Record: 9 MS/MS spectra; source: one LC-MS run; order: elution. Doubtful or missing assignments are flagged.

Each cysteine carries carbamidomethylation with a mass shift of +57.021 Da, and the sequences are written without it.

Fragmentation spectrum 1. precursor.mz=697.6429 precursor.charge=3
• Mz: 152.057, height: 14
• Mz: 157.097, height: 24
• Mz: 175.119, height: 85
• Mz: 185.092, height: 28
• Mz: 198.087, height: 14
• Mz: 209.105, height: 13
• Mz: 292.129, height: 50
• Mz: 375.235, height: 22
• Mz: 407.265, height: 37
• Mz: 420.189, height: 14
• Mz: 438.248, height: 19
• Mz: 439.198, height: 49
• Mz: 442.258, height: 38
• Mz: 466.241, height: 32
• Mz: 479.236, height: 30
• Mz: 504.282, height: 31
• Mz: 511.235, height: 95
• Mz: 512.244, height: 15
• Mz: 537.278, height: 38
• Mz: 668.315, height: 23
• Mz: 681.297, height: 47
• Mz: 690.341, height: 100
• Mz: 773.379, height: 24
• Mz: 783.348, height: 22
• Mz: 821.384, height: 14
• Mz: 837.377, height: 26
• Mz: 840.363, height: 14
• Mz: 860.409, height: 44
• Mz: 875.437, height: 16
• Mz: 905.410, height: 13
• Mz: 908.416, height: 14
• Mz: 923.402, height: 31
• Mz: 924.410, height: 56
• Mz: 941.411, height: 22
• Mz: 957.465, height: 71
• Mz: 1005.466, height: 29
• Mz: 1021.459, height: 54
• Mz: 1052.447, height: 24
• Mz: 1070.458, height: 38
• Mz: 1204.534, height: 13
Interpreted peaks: no ion series assigned
Best match: none found

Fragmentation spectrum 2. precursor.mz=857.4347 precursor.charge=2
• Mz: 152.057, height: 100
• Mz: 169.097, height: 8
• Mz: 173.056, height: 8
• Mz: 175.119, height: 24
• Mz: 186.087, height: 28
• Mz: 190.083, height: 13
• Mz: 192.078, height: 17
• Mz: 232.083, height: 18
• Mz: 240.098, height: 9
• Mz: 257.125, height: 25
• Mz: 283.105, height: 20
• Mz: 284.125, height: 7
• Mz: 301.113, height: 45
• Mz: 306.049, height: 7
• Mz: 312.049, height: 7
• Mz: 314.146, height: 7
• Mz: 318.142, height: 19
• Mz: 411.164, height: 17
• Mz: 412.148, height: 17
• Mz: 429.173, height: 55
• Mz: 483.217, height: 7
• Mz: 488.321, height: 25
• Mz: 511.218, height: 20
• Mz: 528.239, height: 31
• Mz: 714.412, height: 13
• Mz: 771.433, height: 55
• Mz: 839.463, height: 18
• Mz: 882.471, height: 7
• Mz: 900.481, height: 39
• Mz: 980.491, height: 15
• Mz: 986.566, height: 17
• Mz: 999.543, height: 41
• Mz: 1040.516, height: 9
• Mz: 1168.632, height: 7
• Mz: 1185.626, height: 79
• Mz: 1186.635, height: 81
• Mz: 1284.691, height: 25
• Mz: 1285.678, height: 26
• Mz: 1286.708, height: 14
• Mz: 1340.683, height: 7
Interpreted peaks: {"488.321": "y5", "714.412": "y7 +PE", "771.433": "y8 +G", "900.481": "y9 +E", "999.543": "y10 +V", "1185.626": "y11 +W", "1284.691": "y12 +V", "173.056": "b2 +DG", "301.113": "b3 +Q", "429.173": "b4 +Q", "528.239": "b5 +V", "882.471": "y9-H2O", "283.105": "b3-H2O", "411.164": "b4-H2O", "412.148": "b4-NH3", "511.218": "b5-NH3", "186.087": "int GQ", "257.125": "int QQ", "284.125": "int EGP", "314.146": "int GQQ", "1186.635": "y11 iso1"}
Best match: DGQQVWVEGPEGGKVK as its M+1 isotope - 90%

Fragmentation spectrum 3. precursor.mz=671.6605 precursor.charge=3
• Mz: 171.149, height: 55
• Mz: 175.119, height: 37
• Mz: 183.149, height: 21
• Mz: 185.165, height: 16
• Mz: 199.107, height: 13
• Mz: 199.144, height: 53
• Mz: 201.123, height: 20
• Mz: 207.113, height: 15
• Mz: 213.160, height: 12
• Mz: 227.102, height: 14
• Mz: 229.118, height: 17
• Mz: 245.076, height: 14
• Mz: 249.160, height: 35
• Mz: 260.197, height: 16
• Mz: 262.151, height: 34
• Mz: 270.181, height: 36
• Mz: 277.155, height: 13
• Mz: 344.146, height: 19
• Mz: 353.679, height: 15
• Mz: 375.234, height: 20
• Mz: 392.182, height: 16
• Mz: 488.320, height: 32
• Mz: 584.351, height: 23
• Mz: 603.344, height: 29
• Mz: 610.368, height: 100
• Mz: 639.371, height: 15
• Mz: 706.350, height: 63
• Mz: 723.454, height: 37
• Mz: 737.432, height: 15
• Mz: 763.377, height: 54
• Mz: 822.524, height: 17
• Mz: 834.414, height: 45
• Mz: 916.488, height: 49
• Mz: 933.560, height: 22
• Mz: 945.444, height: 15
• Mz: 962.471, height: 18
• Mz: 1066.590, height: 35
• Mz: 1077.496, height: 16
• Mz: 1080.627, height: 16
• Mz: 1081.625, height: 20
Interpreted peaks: no ion series assigned
Best match: unassigned

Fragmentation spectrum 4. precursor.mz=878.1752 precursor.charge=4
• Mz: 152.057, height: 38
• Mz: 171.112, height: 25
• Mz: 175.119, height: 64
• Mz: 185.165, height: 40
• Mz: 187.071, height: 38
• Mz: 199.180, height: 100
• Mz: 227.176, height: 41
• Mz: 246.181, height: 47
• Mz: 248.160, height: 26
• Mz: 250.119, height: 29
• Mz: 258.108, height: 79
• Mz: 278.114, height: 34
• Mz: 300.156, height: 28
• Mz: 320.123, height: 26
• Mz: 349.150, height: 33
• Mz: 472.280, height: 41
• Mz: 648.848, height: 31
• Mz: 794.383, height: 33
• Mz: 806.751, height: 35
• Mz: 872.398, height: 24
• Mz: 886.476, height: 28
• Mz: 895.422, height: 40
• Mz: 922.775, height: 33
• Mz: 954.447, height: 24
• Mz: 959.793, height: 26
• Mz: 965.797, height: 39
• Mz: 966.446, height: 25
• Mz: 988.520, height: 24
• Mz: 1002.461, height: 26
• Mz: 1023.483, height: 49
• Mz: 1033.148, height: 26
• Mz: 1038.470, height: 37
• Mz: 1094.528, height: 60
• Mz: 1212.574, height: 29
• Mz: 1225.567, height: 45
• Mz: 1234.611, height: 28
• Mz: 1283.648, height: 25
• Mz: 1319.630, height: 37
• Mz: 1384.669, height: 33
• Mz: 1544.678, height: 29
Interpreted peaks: no ion series assigned
Best match: no confident match

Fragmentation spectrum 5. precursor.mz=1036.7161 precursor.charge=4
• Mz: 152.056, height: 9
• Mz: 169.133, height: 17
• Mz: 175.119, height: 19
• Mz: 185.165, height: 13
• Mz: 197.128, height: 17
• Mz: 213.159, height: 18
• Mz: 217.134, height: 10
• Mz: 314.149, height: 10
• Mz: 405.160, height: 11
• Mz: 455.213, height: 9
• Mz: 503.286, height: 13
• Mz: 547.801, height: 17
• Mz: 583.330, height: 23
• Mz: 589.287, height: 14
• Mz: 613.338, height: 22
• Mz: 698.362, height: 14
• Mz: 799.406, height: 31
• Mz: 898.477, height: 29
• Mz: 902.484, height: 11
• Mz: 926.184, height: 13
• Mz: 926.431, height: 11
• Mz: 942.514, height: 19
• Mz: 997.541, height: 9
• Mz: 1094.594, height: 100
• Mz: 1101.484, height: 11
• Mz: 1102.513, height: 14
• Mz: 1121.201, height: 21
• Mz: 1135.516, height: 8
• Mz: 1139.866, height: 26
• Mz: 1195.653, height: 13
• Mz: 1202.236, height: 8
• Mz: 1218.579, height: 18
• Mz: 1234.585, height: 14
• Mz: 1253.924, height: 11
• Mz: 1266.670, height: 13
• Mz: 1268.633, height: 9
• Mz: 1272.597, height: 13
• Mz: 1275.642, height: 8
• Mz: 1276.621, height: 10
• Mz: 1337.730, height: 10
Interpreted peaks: no ion series assigned
Best match: unidentified
Some peaks fit a peptide that may have been co-isolated: VLSCPNCAAQVEFDPDTHAAECPFCATPVVTDTGIHR (4+), giving y1 175.119, b2 213.159, y5 583.330, y6 698.362, y7 799.406, y8 898.477, y9 997.541, y10 1094.594, b10 1101.484

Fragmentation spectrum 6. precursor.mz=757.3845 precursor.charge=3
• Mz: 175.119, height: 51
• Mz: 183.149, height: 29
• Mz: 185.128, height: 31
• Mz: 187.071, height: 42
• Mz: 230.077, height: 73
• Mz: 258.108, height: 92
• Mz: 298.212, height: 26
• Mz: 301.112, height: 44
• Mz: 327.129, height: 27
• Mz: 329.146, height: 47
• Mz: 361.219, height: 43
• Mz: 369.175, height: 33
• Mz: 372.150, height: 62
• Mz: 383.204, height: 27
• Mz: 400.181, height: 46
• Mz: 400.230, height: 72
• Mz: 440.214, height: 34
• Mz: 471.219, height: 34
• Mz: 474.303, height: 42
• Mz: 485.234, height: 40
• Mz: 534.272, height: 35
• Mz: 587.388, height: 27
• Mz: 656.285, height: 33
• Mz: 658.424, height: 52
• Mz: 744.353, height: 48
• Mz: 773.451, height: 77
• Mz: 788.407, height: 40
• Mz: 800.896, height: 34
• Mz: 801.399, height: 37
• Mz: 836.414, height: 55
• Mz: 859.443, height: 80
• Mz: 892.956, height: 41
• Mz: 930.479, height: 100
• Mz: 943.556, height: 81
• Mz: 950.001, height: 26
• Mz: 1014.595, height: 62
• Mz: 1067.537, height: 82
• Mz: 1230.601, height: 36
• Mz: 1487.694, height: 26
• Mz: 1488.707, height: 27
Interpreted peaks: {"175.119": "y1 +R", "400.230": "y3 +PQ", "788.407": "y6 +TTW", "859.443": "y7 +A", "930.479": "y8 +A", "1067.537": "y9 +H", "534.272": "y9^2", "1230.601": "y10 +Y", "1487.694": "y13 +GEA", "744.353": "y13^2", "800.896": "y14^2 +L", "836.414": "y15^2 +A", "892.956": "y16^2 +L", "230.077": "b3 +GGD", "301.112": "b4 +A", "372.150": "b5 +A", "485.234": "b6 +L", "383.204": "y3-NH3", "185.128": "int AL", "298.212": "int ALL", "801.399": "y14^2 iso1", "1488.707": "y13 iso1"}
Best match: GGDAALLALGEAYHAATTWPQR as its M+1 isotope - 90%
Probably co-isolated: ADAAAAPISDNEMAGLDALLSVR (3+), giving b2 187.071, b3 258.108, b4 329.146, y3 361.219, b5 400.181, b6 471.219, y4 474.303, y5 587.388, y6 658.424, y7 773.451, y9 943.556, y10 1014.595

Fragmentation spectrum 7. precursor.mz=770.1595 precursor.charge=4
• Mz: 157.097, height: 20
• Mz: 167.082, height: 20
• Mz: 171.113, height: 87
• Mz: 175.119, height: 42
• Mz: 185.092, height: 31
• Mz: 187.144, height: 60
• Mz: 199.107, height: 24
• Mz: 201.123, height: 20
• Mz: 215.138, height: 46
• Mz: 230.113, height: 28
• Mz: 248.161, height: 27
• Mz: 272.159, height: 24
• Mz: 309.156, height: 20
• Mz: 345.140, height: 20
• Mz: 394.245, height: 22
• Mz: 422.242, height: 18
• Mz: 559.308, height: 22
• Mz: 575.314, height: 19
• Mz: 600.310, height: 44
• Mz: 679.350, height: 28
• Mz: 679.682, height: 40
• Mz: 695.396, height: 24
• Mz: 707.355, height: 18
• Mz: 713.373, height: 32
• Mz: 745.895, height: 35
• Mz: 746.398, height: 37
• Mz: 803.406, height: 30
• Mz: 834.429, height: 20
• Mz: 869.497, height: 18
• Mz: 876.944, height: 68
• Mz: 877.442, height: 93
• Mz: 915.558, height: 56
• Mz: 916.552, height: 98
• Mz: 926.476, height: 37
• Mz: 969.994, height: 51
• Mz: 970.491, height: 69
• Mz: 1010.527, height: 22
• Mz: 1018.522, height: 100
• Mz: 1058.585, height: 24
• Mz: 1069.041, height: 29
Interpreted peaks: no ion series assigned
Best match: not identified

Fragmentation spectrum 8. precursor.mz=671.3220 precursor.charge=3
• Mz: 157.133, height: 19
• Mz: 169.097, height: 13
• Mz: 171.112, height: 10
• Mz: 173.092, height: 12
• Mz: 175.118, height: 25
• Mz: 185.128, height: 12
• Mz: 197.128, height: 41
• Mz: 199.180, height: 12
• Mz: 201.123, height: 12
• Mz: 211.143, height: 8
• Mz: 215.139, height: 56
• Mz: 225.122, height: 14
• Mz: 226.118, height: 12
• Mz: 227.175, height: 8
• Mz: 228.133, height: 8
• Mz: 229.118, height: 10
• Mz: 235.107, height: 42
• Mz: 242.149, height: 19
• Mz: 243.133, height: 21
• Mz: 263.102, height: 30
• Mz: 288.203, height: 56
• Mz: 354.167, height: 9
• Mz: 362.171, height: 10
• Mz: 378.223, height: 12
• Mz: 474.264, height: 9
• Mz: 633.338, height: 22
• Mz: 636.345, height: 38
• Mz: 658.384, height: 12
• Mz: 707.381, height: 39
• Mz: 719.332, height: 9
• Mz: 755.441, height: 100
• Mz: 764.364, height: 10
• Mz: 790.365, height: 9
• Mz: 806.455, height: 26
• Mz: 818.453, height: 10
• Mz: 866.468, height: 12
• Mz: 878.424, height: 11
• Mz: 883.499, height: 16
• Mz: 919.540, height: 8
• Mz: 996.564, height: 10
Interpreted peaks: no ion series assigned
Best match: not identified

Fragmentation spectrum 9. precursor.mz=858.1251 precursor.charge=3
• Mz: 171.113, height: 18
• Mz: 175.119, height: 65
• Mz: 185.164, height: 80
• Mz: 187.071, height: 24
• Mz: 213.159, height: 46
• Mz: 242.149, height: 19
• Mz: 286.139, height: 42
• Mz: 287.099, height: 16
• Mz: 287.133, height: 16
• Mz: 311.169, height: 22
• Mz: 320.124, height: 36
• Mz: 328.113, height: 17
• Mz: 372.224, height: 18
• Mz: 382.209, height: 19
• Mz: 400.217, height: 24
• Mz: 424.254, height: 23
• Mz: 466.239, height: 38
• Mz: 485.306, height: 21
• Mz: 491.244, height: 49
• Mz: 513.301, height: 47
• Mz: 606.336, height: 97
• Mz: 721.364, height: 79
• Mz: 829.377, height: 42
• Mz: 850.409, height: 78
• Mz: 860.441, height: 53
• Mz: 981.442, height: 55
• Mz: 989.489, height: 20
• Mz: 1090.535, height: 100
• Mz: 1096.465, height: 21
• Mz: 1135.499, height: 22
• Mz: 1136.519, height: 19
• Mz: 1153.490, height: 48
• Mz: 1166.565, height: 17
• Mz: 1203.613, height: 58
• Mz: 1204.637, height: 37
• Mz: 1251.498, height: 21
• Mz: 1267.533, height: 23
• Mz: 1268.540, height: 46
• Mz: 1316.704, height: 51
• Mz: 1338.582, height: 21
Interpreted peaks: no ion series assigned
Best match: unknown
Some peaks fit a peptide that may have been co-isolated: VIDGFMAQTGDVANGDMEDGFNIR (3+), giving y1 175.119, b2 213.159, y5 606.336, y6 721.364, y7 850.409, y8 981.442, y10 1153.490, y11 1267.533, y12 1338.582

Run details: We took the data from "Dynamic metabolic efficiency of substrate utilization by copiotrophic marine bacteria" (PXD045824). Organisms in this study: Alteromonas macleodii and Ruegeria pomeroyi DSS-3. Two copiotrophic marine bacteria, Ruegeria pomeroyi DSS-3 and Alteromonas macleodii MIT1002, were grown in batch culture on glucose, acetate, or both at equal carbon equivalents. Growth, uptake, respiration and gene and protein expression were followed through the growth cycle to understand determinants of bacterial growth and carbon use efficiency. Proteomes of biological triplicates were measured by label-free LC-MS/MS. Experimental condition: strain: DSS-3; material: cells; medium: glucose + acetate. Digestion of the proteins employed trypsin. Source instrument: Orbitrap Fusion.